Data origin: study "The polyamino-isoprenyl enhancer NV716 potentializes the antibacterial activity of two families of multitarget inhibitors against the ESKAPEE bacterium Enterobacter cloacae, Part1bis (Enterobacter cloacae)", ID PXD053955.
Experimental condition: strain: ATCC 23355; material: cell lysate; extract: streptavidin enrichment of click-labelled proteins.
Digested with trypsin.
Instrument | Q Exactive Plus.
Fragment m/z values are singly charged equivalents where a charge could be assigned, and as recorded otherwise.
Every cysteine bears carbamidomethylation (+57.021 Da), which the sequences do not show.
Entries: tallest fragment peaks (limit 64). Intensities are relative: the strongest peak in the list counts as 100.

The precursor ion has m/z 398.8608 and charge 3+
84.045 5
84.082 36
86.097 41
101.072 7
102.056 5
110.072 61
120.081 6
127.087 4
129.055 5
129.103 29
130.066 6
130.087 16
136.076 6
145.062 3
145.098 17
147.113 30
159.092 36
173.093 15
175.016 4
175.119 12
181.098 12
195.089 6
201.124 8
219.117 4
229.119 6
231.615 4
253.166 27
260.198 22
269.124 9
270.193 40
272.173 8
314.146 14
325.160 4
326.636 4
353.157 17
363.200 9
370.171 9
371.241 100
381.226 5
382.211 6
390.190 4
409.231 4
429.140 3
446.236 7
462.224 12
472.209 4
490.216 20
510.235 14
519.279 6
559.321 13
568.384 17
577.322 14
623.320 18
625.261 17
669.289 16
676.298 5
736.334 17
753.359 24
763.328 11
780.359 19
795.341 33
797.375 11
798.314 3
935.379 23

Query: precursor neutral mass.
That works out to 1193.561 Da: (m/z − 1.00728) × 3.

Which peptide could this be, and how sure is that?
HGSAHWSGDIK
Assignment confidence: near certain

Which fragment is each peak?
84.08  immonium K-NH3
86.10  immonium L/I
110.07  immonium H
129.10  y1-H2O
130.09  y1-NH3
147.11  y1
159.09  immonium W
195.09  b2
260.20  y2
353.16  b4
462.22  a5
472.21  b5-H2O
490.22  b5
519.28  y5
676.30  b6
763.33  b7
935.38  b9